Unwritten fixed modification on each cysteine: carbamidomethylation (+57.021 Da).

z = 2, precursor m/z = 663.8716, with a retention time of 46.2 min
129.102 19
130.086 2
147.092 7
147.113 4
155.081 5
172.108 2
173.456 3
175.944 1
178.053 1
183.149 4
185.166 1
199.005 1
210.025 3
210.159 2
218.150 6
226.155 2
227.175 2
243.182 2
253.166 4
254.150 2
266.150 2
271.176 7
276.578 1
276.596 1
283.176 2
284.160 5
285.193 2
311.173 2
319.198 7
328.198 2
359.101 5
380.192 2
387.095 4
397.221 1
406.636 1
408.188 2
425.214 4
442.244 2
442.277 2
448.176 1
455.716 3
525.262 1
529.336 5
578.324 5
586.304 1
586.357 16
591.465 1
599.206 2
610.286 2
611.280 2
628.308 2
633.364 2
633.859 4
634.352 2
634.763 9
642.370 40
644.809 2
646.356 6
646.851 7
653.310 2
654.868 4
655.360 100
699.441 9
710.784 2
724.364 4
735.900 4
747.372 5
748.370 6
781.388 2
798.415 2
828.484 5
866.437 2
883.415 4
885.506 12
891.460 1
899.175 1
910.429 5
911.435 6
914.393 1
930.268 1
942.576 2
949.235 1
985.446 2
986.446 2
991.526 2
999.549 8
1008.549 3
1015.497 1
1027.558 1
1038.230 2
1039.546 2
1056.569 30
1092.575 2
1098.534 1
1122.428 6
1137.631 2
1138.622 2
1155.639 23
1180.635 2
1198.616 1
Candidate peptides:
* [Carbamyl]-KVGNGEIGPLTAK | good, 90%
Mods: carbamylation on the N-terminus | Formula: C57H99N17O19 | Explained intensity: 61% | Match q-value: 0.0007 | Source protein: Branched-chain-amino-acid aminotransferase (ilvE, A0A916NU17) | Order taken from the database: P9-L10
Ion assignments: 655.36 prec-NH3 2+, 1056.57 y11, 1155.64 y12, 129.10 y1-H2O, 586.36 y6, 885.51 y9, 699.44 y7, 999.55 y10, 319.20 y3, 271.18 b2, 218.15 y2, 529.34 y5, 155.08 internal-GP, 828.48 y8, 578.32 y12 2+, 253.17 b2-H2O, 147.11 y1, 654.87 prec-H2O 2+, 724.36 b7-NH3, 425.21 b4-NH3, 1008.55 b10, 1039.55 y11-NH3, 254.15 b2-NH3, 328.20 b3, 1138.62 y12-NH3, 172.11 b1, 442.24 b4, 130.09 y1-NH3, 1137.63 y12-H2O, 781.39 b8-NH3, 243.18 a2, 311.17 b3-NH3, 991.53 b10-NH3, 611.28 b6-NH3, 798.42 b8, 628.31 b6, 1092.58 b11-NH3, 1180.64 b12

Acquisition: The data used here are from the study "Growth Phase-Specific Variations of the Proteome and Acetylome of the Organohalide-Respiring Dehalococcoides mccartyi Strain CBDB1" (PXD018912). The biological material was derived from Dehalococcoides mccartyi CBDB1. Sample details: strain: CBDB1; material: cells; medium: carbonate-buffered synthetic medium with acetate, hydrogen and 1,2,3-trichlorobenzene. Proteins were subjected to digestion with trypsin.